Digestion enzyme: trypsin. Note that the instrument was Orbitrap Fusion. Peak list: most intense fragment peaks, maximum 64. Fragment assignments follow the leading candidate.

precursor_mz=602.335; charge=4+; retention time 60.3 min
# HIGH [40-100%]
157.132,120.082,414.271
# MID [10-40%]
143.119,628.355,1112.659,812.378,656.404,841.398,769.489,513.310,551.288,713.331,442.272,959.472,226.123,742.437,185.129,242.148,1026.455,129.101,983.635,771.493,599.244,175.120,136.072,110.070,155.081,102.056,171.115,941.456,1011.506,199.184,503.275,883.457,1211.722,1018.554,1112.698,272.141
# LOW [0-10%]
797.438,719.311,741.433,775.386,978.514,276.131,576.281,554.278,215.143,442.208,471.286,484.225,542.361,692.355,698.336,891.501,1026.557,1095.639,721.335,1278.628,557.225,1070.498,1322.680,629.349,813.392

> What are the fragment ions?
102.056,imm(E)
110.070,imm(H)
120.082,imm(F)
129.101,y1-H2O
157.132,a2
185.129,b2
242.148,b3
414.271,y4
442.272,b5
542.361,y5
656.404,y6
769.489,y7
983.635,y9
1026.557,y18++
1095.639,y10-NH3
1112.659,y10
1211.722,y11

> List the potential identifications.
AIGISNFNHLQVETILNKPGLK
Confidence in the match: almost certain
Could also be: none